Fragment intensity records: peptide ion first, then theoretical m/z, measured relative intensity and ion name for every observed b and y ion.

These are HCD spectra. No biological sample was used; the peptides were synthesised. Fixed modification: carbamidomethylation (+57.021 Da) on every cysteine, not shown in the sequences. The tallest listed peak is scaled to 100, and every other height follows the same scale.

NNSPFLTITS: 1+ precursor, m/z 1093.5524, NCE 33
207.098  9 <y2>;
229.093  100 <b2>;
316.125  66 <b3>;
320.182  2 <y3>;
413.178  10 <b4>;
421.229  2 <y4>;
534.313  2 <y5>;
560.246  17 <b5>;
774.378  10 <b7>;
778.435  7 <y7>;
887.462  3 <b8>

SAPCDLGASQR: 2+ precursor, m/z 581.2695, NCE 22
159.076  2 <b2>;
502.235  100 <y9^2>;
518.268  2 <y5>;
746.379  1 <y7>;
1003.463  4 <y9>

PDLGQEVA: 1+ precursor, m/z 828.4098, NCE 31
213.087  71 <b2>;
326.171  39 <b3>;
383.193  37 <b4>;
446.225  5 <y4>;
511.251  50 <b5>;
640.294  100 <b6>;
739.362  44 <b7>